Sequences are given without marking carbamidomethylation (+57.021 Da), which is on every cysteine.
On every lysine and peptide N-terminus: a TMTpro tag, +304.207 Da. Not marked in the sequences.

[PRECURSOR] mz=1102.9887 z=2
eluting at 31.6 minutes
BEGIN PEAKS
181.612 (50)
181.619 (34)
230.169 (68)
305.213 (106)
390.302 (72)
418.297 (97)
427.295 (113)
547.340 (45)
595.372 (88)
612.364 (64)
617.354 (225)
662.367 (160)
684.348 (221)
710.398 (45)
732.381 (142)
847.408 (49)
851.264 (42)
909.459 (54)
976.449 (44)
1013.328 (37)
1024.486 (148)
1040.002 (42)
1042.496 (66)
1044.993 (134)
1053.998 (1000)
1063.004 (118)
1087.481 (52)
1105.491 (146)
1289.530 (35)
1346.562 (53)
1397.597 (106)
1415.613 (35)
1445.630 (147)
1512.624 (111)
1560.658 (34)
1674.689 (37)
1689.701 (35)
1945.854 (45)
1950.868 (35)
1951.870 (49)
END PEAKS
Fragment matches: b1 +L (418.30); b2 +E (547.34); b3 +D (662.37); y9-H3PO4 (1445.63); y10-H3PO4 (1560.66); y11-H3PO4 (1689.70); a1 (390.30); parent-H3PO4++ (1054.00); cleaved tag (305.21)
Sequences that fit:
- LEDPCPPS(ph)FCS(ph)K 0.90
Chemical formula: C77[13C]14H145N17[15N]4O33P2S2
Mass error: +2.1 ppm
Bond coverage: 3 of 11
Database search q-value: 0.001
Measured neutral mass: 2203.963 Da
Residues the ladder does not order: P4-K12

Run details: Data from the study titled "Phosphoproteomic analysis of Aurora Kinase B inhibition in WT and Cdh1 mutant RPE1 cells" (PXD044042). Sampled organism(s): Homo sapiens. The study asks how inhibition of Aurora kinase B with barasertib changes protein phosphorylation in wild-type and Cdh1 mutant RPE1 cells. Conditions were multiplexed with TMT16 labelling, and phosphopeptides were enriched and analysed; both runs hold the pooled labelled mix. Sample conditions: strain: RPE1; material: cells; tmt mix: wild type and Cdh1 mutant, barasertib and untreated. The proteins had been digested by trypsin. For these measurements the instrument was Orbitrap Eclipse and fragmentation was done by HCD.